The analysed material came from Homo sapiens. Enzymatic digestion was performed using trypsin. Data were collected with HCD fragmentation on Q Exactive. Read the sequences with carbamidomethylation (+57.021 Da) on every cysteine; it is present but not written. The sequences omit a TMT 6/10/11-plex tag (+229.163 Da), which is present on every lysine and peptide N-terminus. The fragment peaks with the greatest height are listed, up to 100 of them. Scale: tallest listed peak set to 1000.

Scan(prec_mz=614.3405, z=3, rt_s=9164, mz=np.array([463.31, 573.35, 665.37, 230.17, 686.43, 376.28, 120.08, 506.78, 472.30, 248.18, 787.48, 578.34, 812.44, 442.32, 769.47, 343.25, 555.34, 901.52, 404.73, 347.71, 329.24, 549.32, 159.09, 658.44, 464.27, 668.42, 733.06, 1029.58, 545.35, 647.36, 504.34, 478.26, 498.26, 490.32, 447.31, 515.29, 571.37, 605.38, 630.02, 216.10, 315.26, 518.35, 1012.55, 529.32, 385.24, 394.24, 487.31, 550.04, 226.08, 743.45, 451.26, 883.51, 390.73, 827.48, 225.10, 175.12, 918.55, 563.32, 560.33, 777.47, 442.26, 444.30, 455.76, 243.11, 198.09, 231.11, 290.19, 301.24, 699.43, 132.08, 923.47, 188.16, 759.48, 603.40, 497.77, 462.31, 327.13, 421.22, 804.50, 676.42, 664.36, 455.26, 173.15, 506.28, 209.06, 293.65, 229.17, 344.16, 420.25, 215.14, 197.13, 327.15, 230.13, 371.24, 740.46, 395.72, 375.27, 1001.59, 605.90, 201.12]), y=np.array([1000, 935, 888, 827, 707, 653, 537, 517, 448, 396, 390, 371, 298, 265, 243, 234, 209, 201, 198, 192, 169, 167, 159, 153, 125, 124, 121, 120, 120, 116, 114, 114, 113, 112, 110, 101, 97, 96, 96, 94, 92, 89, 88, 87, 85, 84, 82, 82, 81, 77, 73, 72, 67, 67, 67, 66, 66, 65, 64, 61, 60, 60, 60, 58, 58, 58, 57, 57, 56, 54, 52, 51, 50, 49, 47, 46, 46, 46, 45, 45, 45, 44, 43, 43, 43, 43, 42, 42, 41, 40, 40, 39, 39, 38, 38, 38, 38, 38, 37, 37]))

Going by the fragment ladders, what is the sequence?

Precursor record: m/z 614.3405 | charge 3+ | neutral mass 1840.000 Da.

y series | from C-terminus | start H2O + H+ (19.018):
y1 376.28: +357.26 = K(+229.16)
y2 463.31: +87.03 = S
y3 578.34: +115.03 = D
y4 665.37: +87.03 = S
y5 812.44: +147.07 = F
Gap between the last y ion and the whole peptide (MH+): 1028.57 = an unassigned stretch

b series, N-terminal residue first, counted from a proton (1.007):
b1 343.25: +342.24 = L/I with the terminal +229.16
b2 472.30: +129.05 = E
b3 573.35: +101.05 = T
b4 686.43: +113.08 = L/I
b5 787.48: +101.05 = T
b6 901.52: +114.04 = N
b7 1029.58: +128.06 = Q

Match: LETLTNQFSDSK, calculated mass 1839.998 Da. The masses do not tell L from I, so that choice is not read from the ladders.

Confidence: high
Assignments: 463.31 y2 | 573.35 b3 | 665.37 y4 | 230.17 tag ion | 686.43 b4 | 376.28 y1 | 120.08 Imm-F | 472.30 b2 | 787.48 b5 | 578.34 y3 | 812.44 y5 | 769.47 b5-18 | 343.25 b1 | 555.34 b3-18 | 901.52 b6 | 658.44 a4 | 668.42 b4-18 | 1029.58 b7 | 545.35 a3 | 647.36 y4-18 | 216.10 TN internal | 315.26 a1 | 1012.55 b7-17 | 883.51 b6-18 | 560.33 y3-18 | 444.30 a2 | 243.11 NQ internal | 198.09 TN-18 internal | 923.47 y6-17 | 759.48 a5 | 344.16 TNQ internal | 215.14 TL internal | 197.13 TL-18 internal | 1001.59 a7